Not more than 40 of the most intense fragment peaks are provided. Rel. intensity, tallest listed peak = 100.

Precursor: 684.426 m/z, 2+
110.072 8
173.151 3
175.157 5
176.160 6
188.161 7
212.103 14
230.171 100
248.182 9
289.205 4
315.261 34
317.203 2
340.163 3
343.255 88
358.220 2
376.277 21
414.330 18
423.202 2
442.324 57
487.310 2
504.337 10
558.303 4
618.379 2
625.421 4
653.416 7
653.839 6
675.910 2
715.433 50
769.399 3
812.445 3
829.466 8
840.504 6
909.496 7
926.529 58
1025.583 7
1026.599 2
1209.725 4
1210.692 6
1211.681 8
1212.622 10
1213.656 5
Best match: [TMT6plex]-LVPNPNQK[TMT6plex]
Chance of being right: 99%
Calculated monoisotopic mass: 1366.8338 Da; Share of listed intensity explained: 81%; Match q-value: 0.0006; Protein's organism: Homo sapiens
Peaks accounted for:
y1 +K[TMT6plex]: 376.277
y2 +Q: 504.337
y3 +N: 618.379
y4 +P: 715.433
y4^2+: 358.220
y6 +PN: 926.529
b1 +[TMT6plex]-L: 343.255
b2 +V: 442.324
b4 +PN: 653.416
y2-NH3: 487.310
y5-NH3: 812.445
y6-NH3: 909.496
a1: 315.261
a2: 414.330
a4: 625.421
prec-NH3^2+: 675.910
PN internal: 212.103
PNQ internal: 340.163
PNPN internal: 423.202
whole tag: 230.171

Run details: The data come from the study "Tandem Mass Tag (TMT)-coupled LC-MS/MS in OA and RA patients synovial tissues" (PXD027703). This one is from Homo sapiens. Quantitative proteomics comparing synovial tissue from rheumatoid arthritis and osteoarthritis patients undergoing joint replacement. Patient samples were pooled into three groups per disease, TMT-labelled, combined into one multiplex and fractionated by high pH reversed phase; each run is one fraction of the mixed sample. Experimental condition: run type: fraction series; material: synovial tissue; mixed groups: rheumatoid arthritis pools and osteoarthritis pools; extract: high pH reversed-phase peptide fraction. The proteins underwent trypsin digestion. Data were collected with HCD fragmentation on Q Exactive.